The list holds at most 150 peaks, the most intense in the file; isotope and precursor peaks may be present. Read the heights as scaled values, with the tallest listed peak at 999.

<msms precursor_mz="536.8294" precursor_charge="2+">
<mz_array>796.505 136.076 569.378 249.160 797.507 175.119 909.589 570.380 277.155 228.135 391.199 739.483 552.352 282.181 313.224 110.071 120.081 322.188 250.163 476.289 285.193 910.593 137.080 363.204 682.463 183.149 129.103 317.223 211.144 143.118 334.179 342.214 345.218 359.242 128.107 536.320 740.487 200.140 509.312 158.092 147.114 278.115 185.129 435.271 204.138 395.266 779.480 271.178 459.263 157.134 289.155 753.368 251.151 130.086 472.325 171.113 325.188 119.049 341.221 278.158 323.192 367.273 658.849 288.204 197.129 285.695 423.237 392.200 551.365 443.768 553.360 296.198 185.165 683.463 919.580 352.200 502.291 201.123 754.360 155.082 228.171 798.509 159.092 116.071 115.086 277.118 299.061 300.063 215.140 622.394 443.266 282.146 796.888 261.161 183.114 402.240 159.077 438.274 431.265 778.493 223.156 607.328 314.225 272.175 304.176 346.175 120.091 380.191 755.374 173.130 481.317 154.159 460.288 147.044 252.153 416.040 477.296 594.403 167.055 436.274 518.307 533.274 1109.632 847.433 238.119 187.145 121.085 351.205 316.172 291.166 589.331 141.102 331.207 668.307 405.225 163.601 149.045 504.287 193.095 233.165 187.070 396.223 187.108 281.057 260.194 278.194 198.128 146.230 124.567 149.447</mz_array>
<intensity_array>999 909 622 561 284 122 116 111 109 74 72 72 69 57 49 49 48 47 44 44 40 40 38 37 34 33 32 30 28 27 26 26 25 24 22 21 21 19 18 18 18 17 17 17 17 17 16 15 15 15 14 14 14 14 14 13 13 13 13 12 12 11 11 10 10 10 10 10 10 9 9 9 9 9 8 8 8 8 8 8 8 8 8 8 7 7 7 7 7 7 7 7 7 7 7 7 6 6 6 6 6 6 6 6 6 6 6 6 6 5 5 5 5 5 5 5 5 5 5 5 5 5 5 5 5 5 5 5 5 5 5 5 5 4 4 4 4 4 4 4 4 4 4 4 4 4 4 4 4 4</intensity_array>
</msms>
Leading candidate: YLGGIPIAIR (very high, 99%)
PTMs: none; Elemental formula: C51H85N13O12; Monoisotopic mass: 1071.6441 Da; Precursor error: +0.2 ppm; Matched intensity: 83%; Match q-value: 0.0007; Observed mass: 1071.644 Da; Termini: one end was not made by the enzyme
Ions assigned:
m/z 136.08: immonium Y
m/z 137.08: immonium Y+i
m/z 143.12: internal LG-CO
m/z 157.13: internal IA-CO
m/z 158.09: y1-NH3
m/z 171.11: internal LG
m/z 175.12: y1
m/z 183.15: internal IP-CO
m/z 185.13: internal IA
m/z 211.14: internal IP
m/z 228.14: internal LGG
m/z 249.16: a2
m/z 250.16: a2+i
m/z 271.18: y2-NH3
m/z 277.16: b2
m/z 278.16: b2+i
m/z 282.18: internal PIA
m/z 285.19: y5(2+)
m/z 285.70: y5(2+)+i
m/z 288.20: y2
m/z 325.19: internal GGIP
m/z 334.18: b3
m/z 341.22: internal LGGI
m/z 342.21: y3-NH3
m/z 359.24: y3
m/z 363.20: a4
m/z 391.20: b4
m/z 392.20: b4+i
m/z 395.27: internal IPIA
m/z 472.33: y4
m/z 476.29: a5
m/z 477.30: a5+i
m/z 504.29: b5
m/z 552.35: y5-NH3
m/z 553.36: y5-NH3+i
m/z 569.38: y5
m/z 570.38: y5+i
m/z 682.46: y6
m/z 683.46: y6+i
m/z 739.48: y7
m/z 740.49: y7+i
m/z 779.48: y8-NH3
m/z 796.51: y8
m/z 797.51: y8+i
m/z 798.51: y8+2i
m/z 909.59: y9
m/z 910.59: y9+i

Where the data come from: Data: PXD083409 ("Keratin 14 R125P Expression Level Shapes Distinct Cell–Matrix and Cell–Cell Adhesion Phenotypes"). Sample origin: Homo sapiens. Sample details: material: integrin adhesion complexes from keratinocytes; time: 72 h culture; extract: DTBP-crosslinked integrin adhesion complex isolation, in-gel trypsin digestion. Digestion enzyme: trypsin. Run on Q Exactive HF.